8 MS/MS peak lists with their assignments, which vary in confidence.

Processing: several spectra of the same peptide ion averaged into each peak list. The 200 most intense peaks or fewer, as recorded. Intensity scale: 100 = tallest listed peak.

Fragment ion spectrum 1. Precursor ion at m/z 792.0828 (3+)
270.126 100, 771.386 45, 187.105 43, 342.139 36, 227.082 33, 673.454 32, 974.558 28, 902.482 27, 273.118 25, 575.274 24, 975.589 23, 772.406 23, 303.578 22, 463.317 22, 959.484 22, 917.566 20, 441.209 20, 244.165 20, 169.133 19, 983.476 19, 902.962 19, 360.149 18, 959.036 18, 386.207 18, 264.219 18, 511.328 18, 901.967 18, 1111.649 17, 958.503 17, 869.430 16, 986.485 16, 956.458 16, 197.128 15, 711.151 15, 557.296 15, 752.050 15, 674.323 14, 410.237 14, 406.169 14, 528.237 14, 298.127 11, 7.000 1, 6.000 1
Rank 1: SGQSVIFNESVDHGPFPLAQLK(+4)
Confidence in the match: 90%
Mods: a SILAC label on K22; Formula: C107H160[2H]4N28O33; Backbone bonds with an ion: 9 of 21
Fragment matches: 264.219 y2, 273.118 b3, 342.139 b4-H2O, 360.149 b4, 410.237 int(PLAQ), 441.209 b5-H2O, 463.317 y4, 673.454 y6, 901.967 y16²⁺, 902.482 y16²⁺ M+1, 917.566 y8, 956.458 b18²⁺, 958.503 y17²⁺, 983.476 b19-NH3²⁺, 1111.649 y10

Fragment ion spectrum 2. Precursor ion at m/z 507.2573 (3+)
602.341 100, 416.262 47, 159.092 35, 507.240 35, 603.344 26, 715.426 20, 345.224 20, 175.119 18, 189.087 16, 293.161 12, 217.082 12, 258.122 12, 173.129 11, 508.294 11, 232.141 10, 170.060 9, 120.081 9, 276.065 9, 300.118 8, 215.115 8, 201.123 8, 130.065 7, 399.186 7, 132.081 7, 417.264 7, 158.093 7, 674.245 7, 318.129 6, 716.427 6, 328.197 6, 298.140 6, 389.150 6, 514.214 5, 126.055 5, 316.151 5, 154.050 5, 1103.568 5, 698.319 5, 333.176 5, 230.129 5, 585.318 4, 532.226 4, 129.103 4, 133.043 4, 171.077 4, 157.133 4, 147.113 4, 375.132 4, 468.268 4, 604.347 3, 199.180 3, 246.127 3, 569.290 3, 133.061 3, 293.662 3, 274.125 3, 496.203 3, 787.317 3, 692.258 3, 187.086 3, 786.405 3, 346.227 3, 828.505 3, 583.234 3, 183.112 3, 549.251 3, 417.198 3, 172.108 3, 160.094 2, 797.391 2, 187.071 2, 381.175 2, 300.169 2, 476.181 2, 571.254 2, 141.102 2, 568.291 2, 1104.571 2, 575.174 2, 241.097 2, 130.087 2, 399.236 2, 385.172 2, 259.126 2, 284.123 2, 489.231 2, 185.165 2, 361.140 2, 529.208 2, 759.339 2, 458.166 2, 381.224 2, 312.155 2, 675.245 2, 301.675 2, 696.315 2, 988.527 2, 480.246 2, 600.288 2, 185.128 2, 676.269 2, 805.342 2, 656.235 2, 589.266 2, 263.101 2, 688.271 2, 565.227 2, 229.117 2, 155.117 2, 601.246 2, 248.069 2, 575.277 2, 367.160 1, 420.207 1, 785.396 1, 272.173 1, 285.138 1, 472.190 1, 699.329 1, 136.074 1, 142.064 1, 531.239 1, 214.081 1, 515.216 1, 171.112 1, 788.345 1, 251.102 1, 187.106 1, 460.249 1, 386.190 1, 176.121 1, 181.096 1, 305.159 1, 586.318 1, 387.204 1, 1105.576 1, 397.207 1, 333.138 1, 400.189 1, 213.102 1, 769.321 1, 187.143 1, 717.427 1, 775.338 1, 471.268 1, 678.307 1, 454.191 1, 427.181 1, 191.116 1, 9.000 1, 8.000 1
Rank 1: SETVDC(cam)LIWAIGR
Confidence in the match: 99%
Mods: carbamidomethylation on C6; Formula: C66H106N18O21S; Backbone bonds with an ion: 11 of 12
Fragment matches: 133.043 imm(C(cam)), 157.133 int(AI-CO), 158.093 y1-NH3, 159.092 imm(W), 160.094 imm(W) M+1, 171.112 int(IG), 173.129 int(TV-CO), 175.119 y1, 176.121 y1 M+1, 183.112 int(TV-H2O), 185.128 int(AI), 189.087 a2, 201.123 int(TV), 215.115 y2-NH3, 217.082 b2, 230.129 int(WA-CO), 232.141 y2, 246.127 int(C(cam)L-CO), 248.069 int(DC(cam)-CO), 258.122 int(WA), 259.126 int(WA) M+1, 272.173 int(IW-CO), 274.125 int(C(cam)L), 276.065 int(DC(cam)), 293.161 y5-NH3²⁺, 293.662 y5-NH3²⁺ M+1, 298.140 int(TVD-H2O), 300.118 b3-H2O, 300.169 int(IW), 301.675 y5²⁺, 316.151 int(TVD), 318.129 b3, 328.197 y3-NH3, 345.224 y3, 346.227 y3 M+1, 375.132 int(VDC(cam)), 387.204 int(C(cam)LI), 389.150 int(DC(cam)L), 399.186 b4-H2O, 399.236 y4-NH3, 400.189 b4-H2O M+1, 416.262 y4, 417.198 b4, 417.264 y4 M+1, 476.181 int(TVDC(cam)), 514.214 b5-H2O, 515.216 b5-H2O M+1, 532.226 b5, 585.318 y5-NH3, 586.318 y5-NH3 M+1, 602.341 y5, 603.344 y5 M+1, 604.347 y5 M+2, 674.245 b6-H2O, 675.245 b6-H2O M+1, 692.258 b6, 715.426 y6, 716.427 y6 M+1, 717.427 y6 M+2, 805.342 b7, 828.505 y7, 1103.568 y9, 1104.571 y9 M+1, 1105.576 y9 M+2

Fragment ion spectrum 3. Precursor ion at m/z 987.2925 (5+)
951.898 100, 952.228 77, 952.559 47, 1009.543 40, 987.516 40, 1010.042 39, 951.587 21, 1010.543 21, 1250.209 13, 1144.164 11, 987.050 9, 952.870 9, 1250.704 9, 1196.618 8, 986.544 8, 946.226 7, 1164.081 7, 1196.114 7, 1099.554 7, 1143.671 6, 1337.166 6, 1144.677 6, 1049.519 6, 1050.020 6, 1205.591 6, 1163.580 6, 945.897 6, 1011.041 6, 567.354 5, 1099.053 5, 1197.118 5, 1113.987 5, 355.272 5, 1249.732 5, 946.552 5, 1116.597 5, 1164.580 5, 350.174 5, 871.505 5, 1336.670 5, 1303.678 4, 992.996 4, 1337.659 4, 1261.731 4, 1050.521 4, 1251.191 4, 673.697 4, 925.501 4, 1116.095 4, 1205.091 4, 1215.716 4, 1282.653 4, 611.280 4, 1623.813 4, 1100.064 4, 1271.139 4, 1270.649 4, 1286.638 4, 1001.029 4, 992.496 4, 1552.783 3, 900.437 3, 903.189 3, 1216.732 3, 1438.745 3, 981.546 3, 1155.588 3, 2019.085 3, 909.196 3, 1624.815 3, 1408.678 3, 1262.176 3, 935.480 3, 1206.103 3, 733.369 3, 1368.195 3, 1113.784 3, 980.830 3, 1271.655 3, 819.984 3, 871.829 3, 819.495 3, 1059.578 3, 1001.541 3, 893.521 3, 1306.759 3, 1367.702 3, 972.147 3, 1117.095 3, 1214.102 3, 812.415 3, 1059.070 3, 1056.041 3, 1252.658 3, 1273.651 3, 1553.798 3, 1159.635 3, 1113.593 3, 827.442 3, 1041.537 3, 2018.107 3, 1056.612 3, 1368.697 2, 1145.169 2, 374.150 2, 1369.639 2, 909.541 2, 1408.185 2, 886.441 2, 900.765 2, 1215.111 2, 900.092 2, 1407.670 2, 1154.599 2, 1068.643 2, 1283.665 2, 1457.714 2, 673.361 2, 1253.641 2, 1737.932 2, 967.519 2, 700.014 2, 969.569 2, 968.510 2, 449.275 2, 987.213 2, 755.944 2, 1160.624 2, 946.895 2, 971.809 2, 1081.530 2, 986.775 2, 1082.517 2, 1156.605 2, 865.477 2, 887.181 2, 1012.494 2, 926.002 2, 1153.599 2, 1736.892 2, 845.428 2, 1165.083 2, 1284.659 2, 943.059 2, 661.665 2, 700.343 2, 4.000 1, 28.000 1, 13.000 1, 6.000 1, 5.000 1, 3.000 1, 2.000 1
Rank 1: SKPPFPATSGAWGKPTC(cam)VN(deam)N(deam)VETLC(cam)NVPAILANGVEWYQNISKSK
Confidence in the match: 80%
Could also be: SKPPFPATSGAWGKPTC(cam)VNN(deam)VETLC(cam)N(deam)VPAILANGVEWYQNISKSK [5%]
Positional isomers that this scan does not fully resolve.
Fragment matches (top candidate): 374.150 int(C(cam)NV), 449.275 y4, 673.361 y18³⁺, 673.697 y18³⁺ M+1, 812.415 y14²⁺, 925.501 y16²⁺, 926.002 y16²⁺ M+1, 935.480 b18²⁺, 967.519 y8, 968.510 y8 M+1, 1001.029 y18-NH3²⁺, 1001.541 y18-NH3²⁺ M+1, 1009.543 y18²⁺, 1010.042 y18²⁺ M+1, 1010.543 y18²⁺ M+2, 1011.041 y18²⁺ M+3, 1041.537 b11, 1059.070 y19²⁺, 1059.578 y19²⁺ M+1, 1116.095 y20²⁺, 1116.597 y20²⁺ M+1, 1117.095 y20²⁺ M+2, 1153.599 y9, 1154.599 y9 M+1, 1155.588 y9 M+2, 1156.605 y9 M+3, 1196.114 y21²⁺, 1196.618 y21²⁺ M+1, 1197.118 y21²⁺ M+2, 1252.658 y22²⁺, 1282.653 y10, 1283.665 y10 M+1, 1284.659 y10 M+2, 1367.702 y24²⁺, 1368.195 y24²⁺ M+1, 1368.697 y24²⁺ M+2, 1438.745 y12, 1457.714 b40³⁺, 1552.783 y13, 1553.798 y13 M+1, 1623.813 y14, 1624.815 y14 M+1, 1736.892 y15, 2018.107 y18, 2019.085 y18 M+1

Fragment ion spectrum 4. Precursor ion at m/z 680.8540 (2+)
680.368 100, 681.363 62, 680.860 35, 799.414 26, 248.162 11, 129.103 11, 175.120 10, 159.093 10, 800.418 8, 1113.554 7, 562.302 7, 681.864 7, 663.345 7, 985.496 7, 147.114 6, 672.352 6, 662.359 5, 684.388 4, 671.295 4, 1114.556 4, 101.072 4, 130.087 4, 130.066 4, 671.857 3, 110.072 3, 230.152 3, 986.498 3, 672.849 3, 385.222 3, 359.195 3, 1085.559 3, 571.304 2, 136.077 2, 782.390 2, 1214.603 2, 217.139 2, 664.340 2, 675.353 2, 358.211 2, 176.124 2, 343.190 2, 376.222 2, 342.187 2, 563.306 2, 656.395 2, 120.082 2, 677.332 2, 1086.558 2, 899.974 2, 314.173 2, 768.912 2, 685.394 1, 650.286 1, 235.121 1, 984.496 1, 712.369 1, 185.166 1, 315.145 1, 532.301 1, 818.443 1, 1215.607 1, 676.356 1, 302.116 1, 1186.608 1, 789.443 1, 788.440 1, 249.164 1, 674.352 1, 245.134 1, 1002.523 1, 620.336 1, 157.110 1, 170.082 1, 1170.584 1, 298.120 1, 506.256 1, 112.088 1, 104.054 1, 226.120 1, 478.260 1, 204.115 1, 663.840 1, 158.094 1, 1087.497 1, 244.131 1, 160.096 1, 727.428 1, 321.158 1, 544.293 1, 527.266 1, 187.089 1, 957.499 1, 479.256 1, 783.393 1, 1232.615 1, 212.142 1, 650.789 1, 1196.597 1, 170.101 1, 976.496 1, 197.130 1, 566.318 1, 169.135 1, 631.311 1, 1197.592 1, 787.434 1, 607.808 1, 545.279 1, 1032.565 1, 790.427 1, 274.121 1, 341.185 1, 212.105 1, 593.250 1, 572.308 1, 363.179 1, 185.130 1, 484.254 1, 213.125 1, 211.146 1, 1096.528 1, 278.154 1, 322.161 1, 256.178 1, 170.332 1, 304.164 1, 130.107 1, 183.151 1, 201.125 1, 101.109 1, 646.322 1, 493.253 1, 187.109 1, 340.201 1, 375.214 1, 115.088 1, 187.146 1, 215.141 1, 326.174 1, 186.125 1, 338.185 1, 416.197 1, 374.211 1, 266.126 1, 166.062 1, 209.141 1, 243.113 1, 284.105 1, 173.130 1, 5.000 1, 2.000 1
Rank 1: RVEWIDWQTK
Confidence in the match: 99%
Mods: none; Formula: C63H93N17O17; Backbone bonds with an ion: 8 of 9
Fragment matches: 101.072 imm(Q), 101.109 imm(K), 112.088 imm(R-NH3), 129.103 y1-H2O, 130.087 y1-NH3, 130.107 y1-H2O M+1, 147.114 y1, 159.093 imm(W), 160.096 imm(W) M+1, 230.152 y2-H2O, 248.162 y2, 249.164 y2 M+1, 256.178 b2, 274.121 int(DW-CO), 302.116 int(DW), 315.145 int(WQ), 358.211 y3-H2O, 359.195 y3-NH3, 376.222 y3, 385.222 b3, 416.197 int(WQT), 493.253 b7²⁺, 544.293 y4-H2O, 545.279 y4-NH3, 562.302 y4, 563.306 y4 M+1, 571.304 b4, 572.308 b4 M+1, 607.808 b9²⁺, 656.395 a5, 671.857 prec-H2O²⁺, 672.352 prec-NH3²⁺, 672.849 prec-NH3²⁺ M+1, 677.332 y5, 680.860 prec²⁺, 684.388 b5, 685.394 b5 M+1, 782.390 b6-NH3, 783.393 b6-NH3 M+1, 799.414 b6, 800.418 b6 M+1, 957.499 a7, 976.496 y7, 985.496 b7, 986.498 b7 M+1, 1085.559 a8, 1086.558 a8 M+1, 1096.528 b8-NH3, 1113.554 b8, 1114.556 b8 M+1, 1186.608 y9-H2O, 1196.597 b9-H2O, 1197.592 b9-H2O M+1, 1214.603 b9, 1215.607 b9 M+1

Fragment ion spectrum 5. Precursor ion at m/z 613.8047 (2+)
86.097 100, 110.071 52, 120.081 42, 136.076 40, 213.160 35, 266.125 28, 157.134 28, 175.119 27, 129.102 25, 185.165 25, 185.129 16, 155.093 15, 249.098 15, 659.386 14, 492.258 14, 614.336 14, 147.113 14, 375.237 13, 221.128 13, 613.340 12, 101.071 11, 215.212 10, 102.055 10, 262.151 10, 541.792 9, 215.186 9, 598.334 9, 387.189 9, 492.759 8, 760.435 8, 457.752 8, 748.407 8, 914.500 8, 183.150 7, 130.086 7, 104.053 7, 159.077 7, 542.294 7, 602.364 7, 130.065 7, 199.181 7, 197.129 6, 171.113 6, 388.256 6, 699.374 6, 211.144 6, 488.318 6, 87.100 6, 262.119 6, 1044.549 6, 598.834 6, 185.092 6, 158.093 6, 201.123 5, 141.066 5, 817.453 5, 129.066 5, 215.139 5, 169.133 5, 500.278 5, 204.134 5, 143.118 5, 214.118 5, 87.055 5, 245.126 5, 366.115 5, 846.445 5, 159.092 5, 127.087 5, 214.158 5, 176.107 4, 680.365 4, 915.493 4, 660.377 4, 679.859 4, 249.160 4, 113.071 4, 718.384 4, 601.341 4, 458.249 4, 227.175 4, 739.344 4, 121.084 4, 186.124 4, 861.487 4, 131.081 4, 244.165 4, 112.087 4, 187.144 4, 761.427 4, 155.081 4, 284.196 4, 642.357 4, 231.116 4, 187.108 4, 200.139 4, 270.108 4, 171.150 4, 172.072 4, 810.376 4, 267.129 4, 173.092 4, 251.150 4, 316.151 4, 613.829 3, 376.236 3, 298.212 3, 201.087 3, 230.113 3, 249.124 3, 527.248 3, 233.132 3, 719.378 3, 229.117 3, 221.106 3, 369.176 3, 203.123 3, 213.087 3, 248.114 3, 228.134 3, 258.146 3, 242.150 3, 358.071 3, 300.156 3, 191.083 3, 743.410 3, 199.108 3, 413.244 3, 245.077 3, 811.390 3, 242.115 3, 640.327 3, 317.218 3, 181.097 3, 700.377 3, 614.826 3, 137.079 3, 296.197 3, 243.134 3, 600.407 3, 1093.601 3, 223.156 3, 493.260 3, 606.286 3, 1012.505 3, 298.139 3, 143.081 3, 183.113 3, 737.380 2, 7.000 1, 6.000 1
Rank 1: SMM(ox)IFGQGAIR
Confidence in the match: 80%
Could also be: SM(ox)MIFGQGAIR [5%]
Positional isomers that this scan does not fully resolve.
Fragment matches (top candidate): 86.097 imm(L/I), 87.100 imm(L/I) M+1, 101.071 imm(Q), 104.053 imm(M), 112.087 imm(R-NH3), 120.081 imm(F), 121.084 imm(F) M+1, 158.093 y1-NH3, 175.119 y1, 191.083 a2, 242.150 int(GAI), 366.115 b3, 601.341 y6, 748.407 y7, 861.487 y8

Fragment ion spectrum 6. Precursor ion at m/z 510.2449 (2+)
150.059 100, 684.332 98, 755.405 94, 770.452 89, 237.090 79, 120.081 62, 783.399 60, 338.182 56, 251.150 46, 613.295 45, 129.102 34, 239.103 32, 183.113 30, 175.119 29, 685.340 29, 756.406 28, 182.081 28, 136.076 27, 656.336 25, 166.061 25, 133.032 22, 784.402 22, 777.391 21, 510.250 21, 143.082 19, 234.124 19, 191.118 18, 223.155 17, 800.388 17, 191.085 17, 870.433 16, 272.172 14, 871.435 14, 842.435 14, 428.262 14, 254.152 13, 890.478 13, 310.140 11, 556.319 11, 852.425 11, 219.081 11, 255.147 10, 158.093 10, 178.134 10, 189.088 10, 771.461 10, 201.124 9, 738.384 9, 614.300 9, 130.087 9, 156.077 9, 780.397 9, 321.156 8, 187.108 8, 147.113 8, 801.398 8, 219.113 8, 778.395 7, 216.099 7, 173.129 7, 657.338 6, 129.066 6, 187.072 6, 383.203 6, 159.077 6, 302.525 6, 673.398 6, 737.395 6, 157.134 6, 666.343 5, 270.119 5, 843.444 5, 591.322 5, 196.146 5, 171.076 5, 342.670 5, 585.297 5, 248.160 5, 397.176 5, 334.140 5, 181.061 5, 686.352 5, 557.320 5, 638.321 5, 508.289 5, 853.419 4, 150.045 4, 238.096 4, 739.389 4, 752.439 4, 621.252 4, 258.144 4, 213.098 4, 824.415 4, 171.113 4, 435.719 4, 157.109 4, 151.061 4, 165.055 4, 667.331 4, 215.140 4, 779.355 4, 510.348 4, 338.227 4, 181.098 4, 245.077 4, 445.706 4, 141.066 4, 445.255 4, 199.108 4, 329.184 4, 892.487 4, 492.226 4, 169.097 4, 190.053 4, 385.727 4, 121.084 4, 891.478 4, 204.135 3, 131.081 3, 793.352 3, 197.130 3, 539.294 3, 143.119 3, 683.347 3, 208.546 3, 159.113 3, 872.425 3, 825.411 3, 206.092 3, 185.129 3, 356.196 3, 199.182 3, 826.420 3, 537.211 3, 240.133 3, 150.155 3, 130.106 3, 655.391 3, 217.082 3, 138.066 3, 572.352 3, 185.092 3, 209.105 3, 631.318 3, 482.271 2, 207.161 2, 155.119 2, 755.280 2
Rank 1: RPETEAVSM
Confidence in the match: 99%
Mods: none; Formula: C41H70N12O16S; Backbone bonds with an ion: 5 of 8
Fragment matches: 150.059 y1, 151.061 y1 M+1, 219.081 y2-H2O, 237.090 y2, 238.096 y2 M+1, 240.133 int(AVS-H2O), 258.144 int(AVS), 342.670 b6²⁺, 383.203 b3, 435.719 b8²⁺, 510.250 prec²⁺, 585.297 a5, 613.295 b5, 614.300 b5 M+1, 656.336 a6, 657.338 a6 M+1, 684.332 b6, 685.340 b6 M+1, 686.352 b6 M+2, 755.405 a7, 756.406 a7 M+1, 783.399 b7, 784.402 b7 M+1, 842.435 a8, 843.444 a8 M+1, 852.425 b8-H2O, 853.419 b8-H2O M+1, 870.433 b8, 871.435 b8 M+1, 872.425 b8 M+2

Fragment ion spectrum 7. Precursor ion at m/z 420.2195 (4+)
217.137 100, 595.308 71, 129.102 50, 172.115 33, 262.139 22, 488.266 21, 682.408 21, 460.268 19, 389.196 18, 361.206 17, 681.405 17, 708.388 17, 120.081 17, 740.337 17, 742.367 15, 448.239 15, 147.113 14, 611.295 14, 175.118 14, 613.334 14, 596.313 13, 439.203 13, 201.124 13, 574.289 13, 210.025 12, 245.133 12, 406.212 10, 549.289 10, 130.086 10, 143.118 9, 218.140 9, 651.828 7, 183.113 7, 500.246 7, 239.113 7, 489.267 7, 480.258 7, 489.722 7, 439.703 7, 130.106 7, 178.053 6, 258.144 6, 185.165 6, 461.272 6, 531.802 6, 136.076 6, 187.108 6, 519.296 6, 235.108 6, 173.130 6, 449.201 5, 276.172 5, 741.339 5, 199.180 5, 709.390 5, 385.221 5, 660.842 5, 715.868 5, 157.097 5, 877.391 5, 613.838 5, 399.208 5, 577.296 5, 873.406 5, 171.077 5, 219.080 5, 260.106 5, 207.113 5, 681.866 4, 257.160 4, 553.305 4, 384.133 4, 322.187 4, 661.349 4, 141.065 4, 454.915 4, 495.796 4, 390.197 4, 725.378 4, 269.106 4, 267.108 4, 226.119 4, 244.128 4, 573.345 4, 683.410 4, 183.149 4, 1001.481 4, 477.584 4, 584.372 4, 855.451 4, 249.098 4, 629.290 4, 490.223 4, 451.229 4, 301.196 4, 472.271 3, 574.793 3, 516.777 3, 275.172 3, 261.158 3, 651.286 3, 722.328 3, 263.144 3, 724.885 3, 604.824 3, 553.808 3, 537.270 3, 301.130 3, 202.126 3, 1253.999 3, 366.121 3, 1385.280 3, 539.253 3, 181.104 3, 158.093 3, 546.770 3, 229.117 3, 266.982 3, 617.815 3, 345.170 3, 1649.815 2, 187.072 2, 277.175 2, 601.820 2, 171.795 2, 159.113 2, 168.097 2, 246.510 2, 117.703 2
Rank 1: RTMVIVTHEMSFAR
Confidence in the match: 99%
Mods: none; Formula: C72H120N22O20S2; Backbone bonds with an ion: 9 of 13
Fragment matches: 120.081 imm(F), 158.093 y1-NH3, 175.118 y1, 361.206 a3, 389.196 b3, 390.197 b3 M+1, 439.203 y7²⁺, 439.703 y7²⁺ M+1, 460.268 a4, 461.272 a4 M+1, 480.258 y4, 488.266 b4, 489.267 b4 M+1, 489.722 y8²⁺, 490.223 y8²⁺ M+1, 539.253 y9²⁺, 611.295 y5, 682.408 b6-H2O, 683.410 b6-H2O M+1, 722.328 y6-H2O, 740.337 y6, 741.339 y6 M+1, 877.391 y7

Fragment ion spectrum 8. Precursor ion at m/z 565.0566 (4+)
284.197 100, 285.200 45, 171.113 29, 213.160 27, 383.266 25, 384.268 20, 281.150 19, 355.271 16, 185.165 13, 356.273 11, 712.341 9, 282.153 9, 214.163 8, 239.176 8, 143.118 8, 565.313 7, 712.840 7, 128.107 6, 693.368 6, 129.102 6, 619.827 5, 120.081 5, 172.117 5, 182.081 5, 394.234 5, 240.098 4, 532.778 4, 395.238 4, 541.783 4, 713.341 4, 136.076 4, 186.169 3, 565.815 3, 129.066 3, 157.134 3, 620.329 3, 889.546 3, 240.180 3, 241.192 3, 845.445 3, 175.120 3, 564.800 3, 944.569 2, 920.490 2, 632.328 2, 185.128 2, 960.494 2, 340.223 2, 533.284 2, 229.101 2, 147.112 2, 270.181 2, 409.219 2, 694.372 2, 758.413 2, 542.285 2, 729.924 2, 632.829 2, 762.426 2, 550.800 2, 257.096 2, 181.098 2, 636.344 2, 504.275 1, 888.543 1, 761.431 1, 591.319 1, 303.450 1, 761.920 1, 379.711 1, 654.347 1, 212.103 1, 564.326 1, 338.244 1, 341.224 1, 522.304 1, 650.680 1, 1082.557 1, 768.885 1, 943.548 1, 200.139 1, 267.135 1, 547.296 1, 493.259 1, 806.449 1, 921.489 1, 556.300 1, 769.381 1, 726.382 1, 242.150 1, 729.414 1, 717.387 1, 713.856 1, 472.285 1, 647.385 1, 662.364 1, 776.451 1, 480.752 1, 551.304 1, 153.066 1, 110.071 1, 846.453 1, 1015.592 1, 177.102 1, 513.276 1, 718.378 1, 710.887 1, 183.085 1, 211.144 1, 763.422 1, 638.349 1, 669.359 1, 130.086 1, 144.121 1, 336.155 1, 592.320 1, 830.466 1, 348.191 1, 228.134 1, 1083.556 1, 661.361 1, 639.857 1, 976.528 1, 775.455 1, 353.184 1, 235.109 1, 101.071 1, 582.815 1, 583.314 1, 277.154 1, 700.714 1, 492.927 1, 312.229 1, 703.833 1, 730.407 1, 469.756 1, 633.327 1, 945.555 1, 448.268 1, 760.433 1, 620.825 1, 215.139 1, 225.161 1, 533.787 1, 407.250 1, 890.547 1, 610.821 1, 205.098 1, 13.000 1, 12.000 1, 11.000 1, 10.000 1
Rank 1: RIHLTSTESGVGVNLGNLYAR
Confidence in the match: 90%
Mods: none; Formula: C97H161N31O31; Backbone bonds with an ion: 13 of 20
Fragment matches: 110.071 imm(H), 136.076 imm(Y), 175.120 y1, 407.250 b3, 409.219 y3, 469.756 b8²⁺, 513.276 b9²⁺, 522.304 y4, 532.778 b10-H2O²⁺, 533.284 b10-H2O²⁺ M+1, 533.787 b10-H2O²⁺ M+2, 541.783 b10²⁺, 542.285 b10²⁺ M+1, 591.319 b11²⁺, 610.821 b12-H2O²⁺, 619.827 b12²⁺, 620.329 b12²⁺ M+1, 620.825 b12²⁺ M+2, 636.344 y5, 669.359 b13²⁺, 693.368 y6, 694.372 y6 M+1, 726.382 b14²⁺, 806.449 y7, 920.490 y8, 921.489 y8 M+1, 1082.557 b10, 1083.556 b10 M+1

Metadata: Sample source (organism): Escherichia coli. Fragment ions were generated by HCD.